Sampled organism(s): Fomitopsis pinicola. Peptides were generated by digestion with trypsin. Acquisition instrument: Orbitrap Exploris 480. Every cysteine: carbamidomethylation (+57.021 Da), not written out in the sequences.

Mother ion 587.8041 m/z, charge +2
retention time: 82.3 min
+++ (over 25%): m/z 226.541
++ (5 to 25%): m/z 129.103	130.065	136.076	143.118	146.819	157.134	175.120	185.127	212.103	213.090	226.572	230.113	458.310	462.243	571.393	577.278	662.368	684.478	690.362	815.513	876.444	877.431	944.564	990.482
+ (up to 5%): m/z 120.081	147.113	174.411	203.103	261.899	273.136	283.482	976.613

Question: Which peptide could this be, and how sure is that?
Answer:
#1 ALNWLDTWR | 99%

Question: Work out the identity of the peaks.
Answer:
175.12 y1
157.13 a2
876.44 y6
990.48 y7
690.36 y5
185.13 b2
462.24 y3
577.28 y4
Further peaks fit a co-eluting peptide: AGTEMLIGLLR/2 at m/z 587.34, with b3 230.11, y4 458.31, y5 571.39, y6 684.48, y8 944.56